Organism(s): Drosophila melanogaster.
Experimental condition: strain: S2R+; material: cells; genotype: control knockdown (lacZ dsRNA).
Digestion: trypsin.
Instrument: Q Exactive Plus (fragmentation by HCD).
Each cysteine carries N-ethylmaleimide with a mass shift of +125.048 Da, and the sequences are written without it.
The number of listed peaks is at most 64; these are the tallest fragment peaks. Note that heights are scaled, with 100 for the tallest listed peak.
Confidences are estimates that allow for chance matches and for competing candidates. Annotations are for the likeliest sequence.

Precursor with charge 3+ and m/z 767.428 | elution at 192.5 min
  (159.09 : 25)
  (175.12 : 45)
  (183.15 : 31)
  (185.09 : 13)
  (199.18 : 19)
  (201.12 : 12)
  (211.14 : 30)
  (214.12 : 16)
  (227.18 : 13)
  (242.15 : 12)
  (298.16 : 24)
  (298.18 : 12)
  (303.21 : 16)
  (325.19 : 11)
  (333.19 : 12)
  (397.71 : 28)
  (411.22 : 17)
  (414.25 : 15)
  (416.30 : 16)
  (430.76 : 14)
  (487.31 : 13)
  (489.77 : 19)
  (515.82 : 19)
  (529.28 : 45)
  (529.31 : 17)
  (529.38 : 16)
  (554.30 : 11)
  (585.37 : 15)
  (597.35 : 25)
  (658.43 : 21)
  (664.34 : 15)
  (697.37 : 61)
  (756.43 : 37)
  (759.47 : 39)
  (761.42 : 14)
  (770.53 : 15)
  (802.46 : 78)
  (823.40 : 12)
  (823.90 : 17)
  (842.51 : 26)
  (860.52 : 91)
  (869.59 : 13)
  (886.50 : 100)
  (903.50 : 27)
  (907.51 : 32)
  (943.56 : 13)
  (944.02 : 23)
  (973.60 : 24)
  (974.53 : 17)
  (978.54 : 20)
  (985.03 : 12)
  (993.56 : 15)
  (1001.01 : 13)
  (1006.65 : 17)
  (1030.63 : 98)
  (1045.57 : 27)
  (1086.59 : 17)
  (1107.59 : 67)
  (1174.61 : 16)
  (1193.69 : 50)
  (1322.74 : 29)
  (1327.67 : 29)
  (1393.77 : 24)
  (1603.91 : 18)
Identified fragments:
159.09  W immonium
175.12  y1
183.15  PL-CO internal
199.18  LL-CO internal
211.14  PL internal
227.18  LL internal
298.16  b2-NH3
303.21  y2
397.71  b7^2
411.22  PLAE internal
414.25  b3
416.30  y3
430.76  y7^2
487.31  y8^2
489.77  b9^2
515.82  y9^2
529.28  b4
529.38  y4
554.30  b10^2
597.35  y10^2
658.43  y5
664.34  b12^2
697.37  b6
759.47  y6
761.42  precursor-H2O^3
802.46  y14^2
842.51  y7-H2O
860.52  y7
886.50  y16^2
907.51  b8
944.02  y17^2
973.60  y8
978.54  b9
985.03  y18-NH3^2
993.56  y18^2
1030.63  y9
1086.59  y19^2
1107.59  b10
1193.69  y10
1322.74  y11
1327.67  b12
1393.77  y12
1603.91  y14
Putative peptide: KWVDPAPLAEYGLTTELLKR [very strong]
Modifications: none; Calculated mass: 2299.2576 Da; Bond coverage: 18 of 19; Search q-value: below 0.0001; Protein: E3 ubiquitin-protein ligase Ufd4 (Ufd4, Q9VL06); Species: Drosophila melanogaster; Precursor neutral mass: 2299.262 Da